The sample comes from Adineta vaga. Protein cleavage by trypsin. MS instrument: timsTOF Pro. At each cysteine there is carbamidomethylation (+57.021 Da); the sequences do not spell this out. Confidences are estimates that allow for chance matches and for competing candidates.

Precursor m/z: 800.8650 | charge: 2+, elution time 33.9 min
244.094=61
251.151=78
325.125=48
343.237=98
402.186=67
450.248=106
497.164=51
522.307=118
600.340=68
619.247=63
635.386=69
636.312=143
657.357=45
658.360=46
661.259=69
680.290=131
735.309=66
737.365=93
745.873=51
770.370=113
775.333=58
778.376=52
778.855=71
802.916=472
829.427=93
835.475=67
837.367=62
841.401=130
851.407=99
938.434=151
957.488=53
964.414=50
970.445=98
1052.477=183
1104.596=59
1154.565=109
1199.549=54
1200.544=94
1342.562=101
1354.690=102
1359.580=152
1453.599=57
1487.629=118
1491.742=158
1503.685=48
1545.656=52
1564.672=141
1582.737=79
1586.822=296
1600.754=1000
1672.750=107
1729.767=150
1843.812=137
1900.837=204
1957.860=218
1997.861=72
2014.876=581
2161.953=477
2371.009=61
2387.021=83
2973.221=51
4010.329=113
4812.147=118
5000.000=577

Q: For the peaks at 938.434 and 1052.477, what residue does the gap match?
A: The two peaks differ by 114.043; this matches asparagine (N), residue mass 114.043.

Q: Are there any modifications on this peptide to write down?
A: None.

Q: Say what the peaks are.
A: 1052.477 y9; 1359.580 y11; 938.434 y8; 636.312 y5; 680.290 y11(2+); 1487.629 y12; 450.248 y3; 1342.562 y11-NH3; 851.407 y7; 737.365 y6; 402.186 b3; 735.309 y12-H2O(2+); 1199.549 y10

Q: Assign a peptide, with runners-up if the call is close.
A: IQCFNSNTGEFQR (0.99)

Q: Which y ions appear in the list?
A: y3, y5, y6, y7, y8, y9, y10, y11 and y12.

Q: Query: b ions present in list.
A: b3.

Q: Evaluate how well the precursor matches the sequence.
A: With a calculated m/z of 800.8623, the error comes to +3.4 ppm.